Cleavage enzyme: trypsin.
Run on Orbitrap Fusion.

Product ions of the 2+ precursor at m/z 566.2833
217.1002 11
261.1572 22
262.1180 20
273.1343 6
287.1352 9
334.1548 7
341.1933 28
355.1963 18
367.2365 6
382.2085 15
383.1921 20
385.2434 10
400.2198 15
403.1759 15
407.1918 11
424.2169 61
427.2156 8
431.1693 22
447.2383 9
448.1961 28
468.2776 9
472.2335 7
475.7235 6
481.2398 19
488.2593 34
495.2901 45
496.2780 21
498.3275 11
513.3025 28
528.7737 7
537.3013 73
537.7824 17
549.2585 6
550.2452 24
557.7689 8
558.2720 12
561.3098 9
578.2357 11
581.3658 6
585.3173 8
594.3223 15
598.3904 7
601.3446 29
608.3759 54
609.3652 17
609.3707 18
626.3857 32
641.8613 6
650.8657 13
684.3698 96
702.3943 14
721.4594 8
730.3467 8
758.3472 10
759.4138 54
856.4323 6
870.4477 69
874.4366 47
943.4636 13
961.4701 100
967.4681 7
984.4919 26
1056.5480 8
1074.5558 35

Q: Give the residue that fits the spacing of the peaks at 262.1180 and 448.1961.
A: The match is tryptophan (W): gap 186.0781, residue mass 186.0793.

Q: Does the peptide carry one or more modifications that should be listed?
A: The answer is no.

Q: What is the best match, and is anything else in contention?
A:
- FNWFLYNK [0.99]

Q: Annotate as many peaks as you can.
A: 261.1572 = y2+; 424.2169 = y3+; 537.3013 = y4+; 684.3698 = y5+; 870.4477 = y6+; 984.4919 = y7+; 262.1180 = b2+; 448.1961 = b3+; 407.1918 = y3-NH3+; 427.2156 = y6-NH3++; 967.4681 = y7-NH3+; 431.1693 = b3-NH3+; 578.2357 = b4-NH3+; 557.7689 = prec-NH3++; 447.2383 = internal WFL

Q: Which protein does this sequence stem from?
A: 4Fe-4S dicluster domain-containing protein (EJB19_03240, A0AA94F414, Flavobacterium columnare), residues 888 to 895; the same sequence is also encoded elsewhere (other genes: 5).

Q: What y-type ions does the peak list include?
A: y2, y3, y4, y5, y6 and y7.

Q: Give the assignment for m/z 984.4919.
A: The peak at m/z 984.4919 is assigned to y7+, which represents the last 7 residues (NWFLYNK), charge 1+.